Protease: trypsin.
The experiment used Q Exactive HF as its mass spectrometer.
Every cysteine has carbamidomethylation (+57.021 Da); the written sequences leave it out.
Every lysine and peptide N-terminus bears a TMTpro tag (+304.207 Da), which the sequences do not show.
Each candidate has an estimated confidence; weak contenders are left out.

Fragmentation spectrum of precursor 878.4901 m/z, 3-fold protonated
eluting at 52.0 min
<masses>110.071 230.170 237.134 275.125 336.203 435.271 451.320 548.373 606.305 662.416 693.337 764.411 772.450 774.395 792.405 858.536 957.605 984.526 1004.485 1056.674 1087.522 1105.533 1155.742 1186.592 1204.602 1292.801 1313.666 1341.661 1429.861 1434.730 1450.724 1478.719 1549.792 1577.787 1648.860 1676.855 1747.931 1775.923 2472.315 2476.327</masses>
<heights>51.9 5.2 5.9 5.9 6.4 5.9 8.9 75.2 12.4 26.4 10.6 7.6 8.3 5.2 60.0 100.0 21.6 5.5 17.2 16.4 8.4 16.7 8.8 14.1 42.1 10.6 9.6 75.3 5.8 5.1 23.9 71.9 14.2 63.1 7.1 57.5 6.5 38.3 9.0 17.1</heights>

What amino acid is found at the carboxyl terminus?
K, that is, lysine.

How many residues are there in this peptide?
19 residues in total.

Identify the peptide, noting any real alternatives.
GEDSVPDTVHHVVVPVNPK
Probability: 0.99

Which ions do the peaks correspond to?
110.071 is immonium H | 237.134 is internal VH | 275.125 is internal HH | 336.203 is internal HVV | 435.271 is internal HVVV | 451.320 is y1+ | 548.373 is y2+ | 606.305 is b3+ | 662.416 is y3+ | 693.337 is b4+ | 764.411 is a5+ | 774.395 is b5-H2O+ | 792.405 is b5+ | 858.536 is y5+ | 957.605 is y6+ | 1004.485 is b7+ | 1056.674 is y7+ | 1087.522 is b8-H2O+ | 1105.533 is b8+ | 1155.742 is y8+ | 1186.592 is b9-H2O+ | 1204.602 is b9+ | 1292.801 is y9+ | 1313.666 is a10+ | 1341.661 is b10+ | 1429.861 is y10+ | 1450.724 is a11+ | 1478.719 is b11+ | 1549.792 is a12+ | 1577.787 is b12+ | 1648.860 is a13+ | 1676.855 is b13+ | 1747.931 is a14+ | 1775.923 is b14+